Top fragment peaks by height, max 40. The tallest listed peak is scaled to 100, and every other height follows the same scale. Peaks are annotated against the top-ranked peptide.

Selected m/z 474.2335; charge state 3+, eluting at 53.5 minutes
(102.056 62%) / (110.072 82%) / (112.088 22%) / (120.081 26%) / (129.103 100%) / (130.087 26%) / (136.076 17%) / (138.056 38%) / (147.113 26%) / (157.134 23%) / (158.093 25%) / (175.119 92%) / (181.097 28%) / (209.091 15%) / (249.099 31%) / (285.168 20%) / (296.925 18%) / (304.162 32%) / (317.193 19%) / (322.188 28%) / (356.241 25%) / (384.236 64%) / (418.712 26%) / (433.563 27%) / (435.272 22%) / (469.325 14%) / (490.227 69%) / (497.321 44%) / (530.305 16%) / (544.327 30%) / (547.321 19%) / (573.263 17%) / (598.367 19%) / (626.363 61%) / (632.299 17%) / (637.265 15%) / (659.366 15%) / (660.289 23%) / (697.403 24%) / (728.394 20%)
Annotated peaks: 175.12 -> y1, 304.16 -> y2, 490.23 -> y4, 637.27 -> y5, 285.17 -> b2, 384.24 -> b3, 497.32 -> b4, 626.36 -> b5, 697.40 -> b6, 158.09 -> y1-17, 573.26 -> y5-64, 356.24 -> a3, 469.33 -> a4, 598.37 -> a5, 102.06 -> immonium E, 112.09 -> immonium R-17
Leading candidate: RQVLEASM(ox)GEER
Estimated probability: 99%
Other contenders: none close
Modifications: oxidation on M8; Molecular formula: C56H97N19O22S; Theoretical neutral mass: 1419.6776 Da; Bonds covered: 9 of 11; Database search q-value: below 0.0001; Source protein: 30S ribosomal protein S1 (rpsA, A0ABR4RBB5); Protein's organism: Bordetella bronchiseptica; Neutral mass: 1419.679 Da

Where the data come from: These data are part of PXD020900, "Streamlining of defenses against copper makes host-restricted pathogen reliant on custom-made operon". The analysed material came from Bordetella bronchiseptica. Sample conditions: material: cells; medium: Stainer-Scholte medium. Protein cleavage by trypsin. Which instrument? Q Exactive.